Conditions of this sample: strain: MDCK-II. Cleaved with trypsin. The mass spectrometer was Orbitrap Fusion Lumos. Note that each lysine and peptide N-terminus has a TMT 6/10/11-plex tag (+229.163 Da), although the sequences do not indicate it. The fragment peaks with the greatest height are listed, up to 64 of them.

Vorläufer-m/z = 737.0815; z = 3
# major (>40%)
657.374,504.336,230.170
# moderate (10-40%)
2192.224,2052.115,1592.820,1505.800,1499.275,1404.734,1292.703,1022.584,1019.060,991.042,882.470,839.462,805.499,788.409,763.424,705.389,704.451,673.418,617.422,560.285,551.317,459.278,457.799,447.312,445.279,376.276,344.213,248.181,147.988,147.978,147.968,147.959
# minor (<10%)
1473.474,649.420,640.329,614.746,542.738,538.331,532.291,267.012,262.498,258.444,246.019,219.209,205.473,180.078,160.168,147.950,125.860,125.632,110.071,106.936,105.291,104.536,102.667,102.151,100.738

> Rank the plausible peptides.
NSEKPSSSETSLGAK (prob. 99%)

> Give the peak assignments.
| m/z | ion |
|---|---|
| 230.170 | cleaved tag |
| 344.213 | b1 |
| 376.276 | y1 |
| 447.312 | y2 |
| 459.278 | b4++ |
| 504.336 | y3 |
| 532.291 | a3 |
| 551.317 | b6++ |
| 560.285 | b3 |
| 617.422 | y4 |
| 704.451 | y5 |
| 788.409 | b11-NH3++ |
| 805.499 | y6 |
| 1292.703 | y11 |
| 1404.734 | b9 |
| 1505.800 | b10 |
| 1592.820 | b11 |

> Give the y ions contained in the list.
y1, y2, y3, y4, y5, y6 and y11.

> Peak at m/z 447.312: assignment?
The annotation at m/z 447.312 is y2, which stands for the last 2 residues (AK), charge 1+.

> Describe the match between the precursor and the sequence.
Calc. m/z 737.0808, error +0.9 ppm.